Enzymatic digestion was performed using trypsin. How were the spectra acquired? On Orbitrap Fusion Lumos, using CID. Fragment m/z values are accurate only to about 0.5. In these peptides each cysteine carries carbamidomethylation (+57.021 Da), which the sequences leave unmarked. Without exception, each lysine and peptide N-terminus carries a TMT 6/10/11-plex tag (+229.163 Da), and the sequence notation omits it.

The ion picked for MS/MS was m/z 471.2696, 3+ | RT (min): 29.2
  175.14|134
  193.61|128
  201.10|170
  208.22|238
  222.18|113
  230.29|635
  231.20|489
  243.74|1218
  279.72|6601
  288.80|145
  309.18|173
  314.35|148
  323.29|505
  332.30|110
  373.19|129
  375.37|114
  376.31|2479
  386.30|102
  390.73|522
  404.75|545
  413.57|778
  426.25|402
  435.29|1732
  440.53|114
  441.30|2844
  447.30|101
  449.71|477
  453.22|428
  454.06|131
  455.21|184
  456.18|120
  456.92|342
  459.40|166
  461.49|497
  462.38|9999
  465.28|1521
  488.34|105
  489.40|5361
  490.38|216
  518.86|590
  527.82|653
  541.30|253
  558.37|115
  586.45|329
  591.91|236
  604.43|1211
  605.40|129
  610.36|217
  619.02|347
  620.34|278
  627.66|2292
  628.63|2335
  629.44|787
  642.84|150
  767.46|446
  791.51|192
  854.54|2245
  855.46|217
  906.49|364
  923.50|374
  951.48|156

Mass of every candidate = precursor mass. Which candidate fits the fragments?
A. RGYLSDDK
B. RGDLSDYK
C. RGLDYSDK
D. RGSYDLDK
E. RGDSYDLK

E - RGDSYDLK. Tally of matched b and y ions: 6 for A, 8 for B, 6 for C, 9 for D and 15 for E.

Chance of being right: 99%
Annotated peaks: 462.38: b6++, 279.72: b3++, 489.40: y2, 376.31: y1, 854.54: y5, 465.28: precursor-H2O+++, 604.43: y3, 518.86: b7++, 404.75: b5++, 323.29: b4++, 767.46: y4, 453.22: b6-H2O++, 426.25: b2-NH3, 923.50: b6, 906.49: b6-NH3, 586.45: y3-H2O, 541.30: b3-NH3, 855.46: y5 13C, 490.38: y2 13C, 605.40: y3 13C